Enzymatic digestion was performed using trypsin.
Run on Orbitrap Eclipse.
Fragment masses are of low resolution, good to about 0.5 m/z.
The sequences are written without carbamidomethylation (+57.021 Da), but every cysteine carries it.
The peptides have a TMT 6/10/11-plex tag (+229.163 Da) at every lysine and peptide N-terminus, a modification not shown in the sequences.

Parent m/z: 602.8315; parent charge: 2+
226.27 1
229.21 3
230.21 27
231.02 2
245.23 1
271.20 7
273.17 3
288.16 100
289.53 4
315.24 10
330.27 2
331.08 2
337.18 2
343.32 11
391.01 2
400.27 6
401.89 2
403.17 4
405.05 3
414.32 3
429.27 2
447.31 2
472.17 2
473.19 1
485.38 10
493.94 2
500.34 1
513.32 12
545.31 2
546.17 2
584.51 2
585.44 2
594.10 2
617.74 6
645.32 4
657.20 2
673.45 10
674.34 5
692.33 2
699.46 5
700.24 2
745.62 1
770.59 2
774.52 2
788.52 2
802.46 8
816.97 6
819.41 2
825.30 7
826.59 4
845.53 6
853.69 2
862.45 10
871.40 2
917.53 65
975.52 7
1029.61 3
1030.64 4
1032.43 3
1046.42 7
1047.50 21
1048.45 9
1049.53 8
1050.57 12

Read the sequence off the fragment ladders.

With a charge of 2+, the precursor at m/z 602.8315 amounts to 1203.648 Da as a neutral molecule.

y ions, from the C-terminus, starting at water plus a proton (19.018):
y2 288.16: +269.14 = a gap that fits L/I + R (order open)
y? 692.33: +404.17 = a gap, left open
y? 862.45: +170.12 = a gap that fits A + V, or G + L/I (order open)
Gap from the last y ion to MH+: 342.21 = L/I with the terminal +229.16

Here is the b series, read from the N-terminus and starting from a proton (1.007):
b1 343.32: +342.31 = L/I with the terminal +229.16
b2 400.27: +56.95 = G
b3 513.32: +113.05 = L/I
b4 673.45: +160.13 = C(+57.02)
b5 802.46: +129.01 = E
b6 917.53: +115.07 = D
b7 1030.64: +113.11 = L/I
Remaining mass between the last b ion and MH+ - H2O: 156.01 = R

Sequence matched: LGLCEDLR (theoretical mass 1203.648 Da). Note that the steps do not separate L from I.

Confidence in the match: 99%
Interpreted peaks: 271.20 (y2-NH3), 288.16 (y2), 315.24 (a1), 343.32 (b1), 400.27 (b2), 485.38 (a3), 513.32 (b3), 673.45 (b4), 692.33 (y5), 802.46 (b5), 862.45 (y7), 917.53 (b6), 1030.64 (b7)